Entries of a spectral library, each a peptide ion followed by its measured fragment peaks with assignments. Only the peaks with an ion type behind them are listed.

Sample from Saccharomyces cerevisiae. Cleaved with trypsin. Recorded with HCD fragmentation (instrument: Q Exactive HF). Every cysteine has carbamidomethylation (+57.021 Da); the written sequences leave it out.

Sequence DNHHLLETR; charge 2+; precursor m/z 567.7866
768.43=16.3 "y6"
631.37=23.4 "y5"
518.30=11.5 "y4"
384.72=3.8 "y6^2"
367.14=8.5 "b3"
349.12=7.3 "b3-H2O"
276.17=26.2 "y2"
259.14=4.7 "y2-NH3"
252.11=3.6 "int. NH"
251.15=6.3 "int. HL"
223.16=5.0 "int. HL-CO"
202.08=5.3 "a2"
175.12=17.0 "y1"
158.09=9.0 "y1-NH3"
112.09=4.6 "imm. R-NH3"
110.07=100.0 "imm. H"
102.06=7.0 "imm. E"
87.06=7.2 "imm. N"
86.10=17.3 "imm. L/I"
84.04=4.0 "imm. E-H2O"
Match confidence: 98%

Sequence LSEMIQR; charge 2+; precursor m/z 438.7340
763.38=6.4 "y6"
676.34=4.3 "y5"
547.30=6.6 "y4"
416.26=2.6 "y3"
348.12=3.2 "int. SEM"
303.18=2.7 "y2"
286.15=4.5 "y2-NH3"
201.12=9.8 "b2"
183.11=4.1 "b2-H2O"
175.12=31.1 "y1"
173.13=9.6 "a2"
158.09=5.7 "y1-NH3"
112.09=5.3 "imm. R-NH3"
104.05=7.7 "imm. M"
102.06=8.3 "imm. E"
101.07=10.7 "imm. Q"
86.10=100.0 "imm. L/I"
84.05=12.2 "imm. E-H2O"
Match confidence: 99%